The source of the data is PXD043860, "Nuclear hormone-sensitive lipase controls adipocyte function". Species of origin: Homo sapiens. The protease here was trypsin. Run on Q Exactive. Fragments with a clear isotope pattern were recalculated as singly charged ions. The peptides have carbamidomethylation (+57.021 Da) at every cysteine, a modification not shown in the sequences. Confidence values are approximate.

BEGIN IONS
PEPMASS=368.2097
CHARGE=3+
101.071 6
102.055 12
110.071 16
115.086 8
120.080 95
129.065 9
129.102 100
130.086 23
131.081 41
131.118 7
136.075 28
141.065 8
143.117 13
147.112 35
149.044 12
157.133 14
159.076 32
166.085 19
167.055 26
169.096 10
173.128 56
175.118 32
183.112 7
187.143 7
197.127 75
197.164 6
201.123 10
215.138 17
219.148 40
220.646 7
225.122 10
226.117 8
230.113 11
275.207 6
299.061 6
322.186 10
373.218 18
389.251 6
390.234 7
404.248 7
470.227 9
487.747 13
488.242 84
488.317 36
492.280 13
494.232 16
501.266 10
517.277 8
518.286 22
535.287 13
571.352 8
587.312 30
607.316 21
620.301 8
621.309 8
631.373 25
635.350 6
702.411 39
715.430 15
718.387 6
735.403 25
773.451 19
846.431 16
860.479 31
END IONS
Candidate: ELSAALQDKK, confident, 99%
PTMs: none
Theoretical neutral mass: 1101.6030 Da
Precursor error: +3.9 ppm
Share of listed intensity explained: 27%
Bond coverage: 8 of 9
Source protein: Nuclear mitotic apparatus protein 1 (NUMA1, Q14980)
Protein positions: 365-374
Taxon: Homo sapiens
Measured neutral mass: 1101.607 Da
Ions assigned: 129.102 -> y1-H2O, 702.411 -> y6, 147.112 -> y1, 860.479 -> y8, 631.373 -> y5, 130.086 -> y1-NH3, 518.286 -> y4, 773.451 -> y7, 215.138 -> a2, 102.055 -> a1, 501.266 -> y4-NH3, 225.122 -> b2-H2O, 390.234 -> y3, 275.207 -> y2, 101.071 -> imm(Q)